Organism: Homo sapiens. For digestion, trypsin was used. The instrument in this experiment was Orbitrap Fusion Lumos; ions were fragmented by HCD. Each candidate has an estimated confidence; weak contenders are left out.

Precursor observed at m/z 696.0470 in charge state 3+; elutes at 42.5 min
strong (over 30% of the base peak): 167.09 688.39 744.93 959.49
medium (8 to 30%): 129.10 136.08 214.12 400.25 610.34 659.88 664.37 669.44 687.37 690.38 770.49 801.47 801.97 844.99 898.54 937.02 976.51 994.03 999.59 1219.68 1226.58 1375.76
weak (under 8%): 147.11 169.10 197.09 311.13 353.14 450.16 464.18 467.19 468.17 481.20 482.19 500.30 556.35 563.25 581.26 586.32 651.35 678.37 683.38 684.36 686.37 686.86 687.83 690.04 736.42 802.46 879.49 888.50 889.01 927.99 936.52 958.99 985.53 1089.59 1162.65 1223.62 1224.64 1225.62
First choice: VNN[Ammonia-loss]SSLIGVGYTQTLRPGVK (90%)
Chemical formula: C92H152N26O29
Monoisotopic mass: 2085.1219 Da
Precursor mass error: -1.3 ppm
Intensity explained: 62%
Protein match: Non-selective voltage-gated ion channel VDAC2 (VDAC2, P45880)
Location: 248-267
Taxon: Homo sapiens
Residues whose order the peaks leave open: P17-V19
Peak labels: 147.11 is y1, 400.25 is y4, 556.35 is y5, 669.44 is y6, 770.49 is y7, 898.54 is y8, 999.59 is y9, 500.30 is y9++, 1162.65 is y10, 1219.68 is y11, 610.34 is y11++, 659.88 is y12++, 1375.76 is y13, 688.39 is y13++, 744.93 is y14++, 801.47 is y15++, 844.99 is y16++, 888.50 is y17++, 937.02 is y18++, 994.03 is y19++, 214.12 is b2, 311.13 is b3, 129.10 is y1-H2O, 736.42 is y14-NH3++, 879.49 is y17-H2O++, 927.99 is y18-H2O++, 985.53 is y19-NH3++, 197.09 is b2-NH3, 467.19 is b5-H2O, 468.17 is b5-NH3, 581.26 is b6-NH3, 690.04 is precursor-H2O+++, 690.38 is precursor-NH3+++, 136.08 is immonium Y, 801.97 is y15++ isotope, 889.01 is y17++ isotope